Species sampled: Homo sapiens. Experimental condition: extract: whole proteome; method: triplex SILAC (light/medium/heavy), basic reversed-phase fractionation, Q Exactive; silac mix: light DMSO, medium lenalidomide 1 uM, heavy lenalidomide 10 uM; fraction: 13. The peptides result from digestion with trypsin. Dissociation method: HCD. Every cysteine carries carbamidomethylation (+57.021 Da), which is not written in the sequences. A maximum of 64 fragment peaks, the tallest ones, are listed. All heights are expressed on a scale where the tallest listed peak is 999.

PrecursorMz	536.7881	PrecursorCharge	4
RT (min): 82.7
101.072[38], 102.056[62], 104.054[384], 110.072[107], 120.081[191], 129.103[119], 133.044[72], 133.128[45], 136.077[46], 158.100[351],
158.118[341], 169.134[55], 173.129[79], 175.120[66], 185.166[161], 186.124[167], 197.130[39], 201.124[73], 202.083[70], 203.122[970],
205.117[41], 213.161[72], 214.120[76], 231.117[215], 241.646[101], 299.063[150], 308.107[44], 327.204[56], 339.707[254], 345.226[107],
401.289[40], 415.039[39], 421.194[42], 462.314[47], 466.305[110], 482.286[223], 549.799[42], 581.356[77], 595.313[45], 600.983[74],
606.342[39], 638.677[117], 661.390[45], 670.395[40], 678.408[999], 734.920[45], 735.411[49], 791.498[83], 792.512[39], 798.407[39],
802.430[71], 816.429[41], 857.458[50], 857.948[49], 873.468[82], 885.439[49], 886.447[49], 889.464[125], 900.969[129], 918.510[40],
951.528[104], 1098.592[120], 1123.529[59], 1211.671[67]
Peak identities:
175.12,y_1
345.23,y_3
482.29,y_4
241.65,y_4++
581.36,y_5
678.41,y_6
339.71,y_6++
791.50,y_7
951.53,y_8
1098.59,y_9
549.80,y_9++
1211.67,y_10
606.34,y_10++
670.40,y_11++
857.46,y_14++
900.97,y_15++
600.98,y_15+++
638.68,y_16+++
231.12,b_2
203.12,a_2
169.13,internal PV-CO
173.13,internal LS-CO
185.17,internal VL-CO
197.13,internal PV
201.12,internal LS
202.08,internal SN
213.16,internal VL
308.11,internal FC
421.19,internal LFC
102.06,immonium E
104.05,immonium M
110.07,immonium H
120.08,immonium F
133.04,immonium C(cam)
Shortlist:
* MVLSNMEKLFCIPVHGIR (secure, 99%)
Modified residues: only the fixed ones
Chemical formula: C95H158N26O24S3
Calculated mass: 2143.1104 Da
Precursor mass error: +6.0 ppm
Share of listed intensity explained: 68%
Backbone bonds with an ion: 13 of 17
Source protein: Inositol monophosphatase 1 (IMPA1, P29218)
Protein positions: 174-191
Order not fixed by the main ion series: M1-V2, N5-E7, G16-I17